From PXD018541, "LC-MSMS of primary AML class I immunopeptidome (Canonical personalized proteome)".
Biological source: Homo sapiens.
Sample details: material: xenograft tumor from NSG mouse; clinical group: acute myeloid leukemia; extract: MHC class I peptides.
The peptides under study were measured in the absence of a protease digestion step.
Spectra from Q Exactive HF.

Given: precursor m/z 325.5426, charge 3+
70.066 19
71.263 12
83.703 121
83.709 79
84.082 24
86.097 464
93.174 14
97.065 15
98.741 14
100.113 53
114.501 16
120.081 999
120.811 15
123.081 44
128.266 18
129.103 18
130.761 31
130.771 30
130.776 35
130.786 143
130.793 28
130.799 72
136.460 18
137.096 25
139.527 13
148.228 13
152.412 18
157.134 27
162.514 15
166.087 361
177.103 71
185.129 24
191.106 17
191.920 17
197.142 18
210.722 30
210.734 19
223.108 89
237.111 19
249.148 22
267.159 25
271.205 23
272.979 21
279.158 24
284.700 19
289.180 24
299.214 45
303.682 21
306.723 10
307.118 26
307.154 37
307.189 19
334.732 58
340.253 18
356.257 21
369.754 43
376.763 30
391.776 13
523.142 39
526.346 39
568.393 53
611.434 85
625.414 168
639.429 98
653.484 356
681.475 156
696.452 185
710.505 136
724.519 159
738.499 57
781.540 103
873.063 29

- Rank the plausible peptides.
  KRLGLLAGF
P(correct): 95%

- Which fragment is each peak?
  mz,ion
84.082,Imm-K-NH3
86.097,Imm-L/I
120.081,Imm-F
157.134,int. LA-CO
166.087,y1
185.129,int. LA
223.108,y2
284.700,b5++
376.763,b7++
568.393,b5
653.484,a6
681.475,b6

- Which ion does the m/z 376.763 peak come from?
  You are looking at b7++ at m/z 376.763, which corresponds to the first 7 residues (KRLGLLA), charge 2+.

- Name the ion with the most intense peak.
  mz=120.081; ion=Imm-F; description=the immonium ion of phenylalanine

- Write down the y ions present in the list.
  y1 and y2.